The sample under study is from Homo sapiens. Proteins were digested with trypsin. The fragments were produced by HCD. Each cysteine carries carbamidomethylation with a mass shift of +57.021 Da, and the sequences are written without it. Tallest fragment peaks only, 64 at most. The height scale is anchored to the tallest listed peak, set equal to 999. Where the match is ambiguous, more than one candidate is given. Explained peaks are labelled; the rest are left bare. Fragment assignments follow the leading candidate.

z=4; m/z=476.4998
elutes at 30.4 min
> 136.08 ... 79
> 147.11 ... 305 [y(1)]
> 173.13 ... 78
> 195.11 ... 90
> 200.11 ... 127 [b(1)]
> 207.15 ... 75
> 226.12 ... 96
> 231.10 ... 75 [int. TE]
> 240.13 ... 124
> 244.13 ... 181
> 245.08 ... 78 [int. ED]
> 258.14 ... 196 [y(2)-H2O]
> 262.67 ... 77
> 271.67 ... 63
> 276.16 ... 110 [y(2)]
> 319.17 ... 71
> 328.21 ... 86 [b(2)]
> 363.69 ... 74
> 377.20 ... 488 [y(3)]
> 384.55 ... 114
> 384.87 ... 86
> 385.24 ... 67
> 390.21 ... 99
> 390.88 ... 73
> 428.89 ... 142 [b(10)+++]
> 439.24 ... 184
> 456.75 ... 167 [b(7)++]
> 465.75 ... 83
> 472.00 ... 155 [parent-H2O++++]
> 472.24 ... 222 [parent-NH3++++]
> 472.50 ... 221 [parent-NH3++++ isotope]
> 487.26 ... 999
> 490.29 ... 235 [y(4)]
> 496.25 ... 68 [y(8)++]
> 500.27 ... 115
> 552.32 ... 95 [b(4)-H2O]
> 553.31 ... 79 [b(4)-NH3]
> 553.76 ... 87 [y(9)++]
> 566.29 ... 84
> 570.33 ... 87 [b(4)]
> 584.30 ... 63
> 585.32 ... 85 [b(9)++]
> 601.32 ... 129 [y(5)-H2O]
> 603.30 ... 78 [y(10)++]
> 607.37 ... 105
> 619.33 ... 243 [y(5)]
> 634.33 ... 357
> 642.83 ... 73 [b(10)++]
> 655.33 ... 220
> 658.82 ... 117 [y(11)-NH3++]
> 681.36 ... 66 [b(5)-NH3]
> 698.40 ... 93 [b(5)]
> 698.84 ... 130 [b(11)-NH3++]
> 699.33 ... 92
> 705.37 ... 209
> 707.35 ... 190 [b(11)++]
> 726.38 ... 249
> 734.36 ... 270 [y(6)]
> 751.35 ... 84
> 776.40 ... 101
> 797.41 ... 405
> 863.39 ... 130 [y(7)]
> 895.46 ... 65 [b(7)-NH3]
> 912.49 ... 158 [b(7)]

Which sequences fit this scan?
#1 (+43.01)-RKIEQVDKEDEITEK	99%

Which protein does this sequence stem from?
Nucleolar protein 58 (NOP58, Q9Y2X3), residues 443 to 457.

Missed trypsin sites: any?
Cleavage was missed after R1, K2 and K8, for a total of 3.

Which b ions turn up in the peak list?
b1, b2, b4, b5, b7, b9, b10 and b11.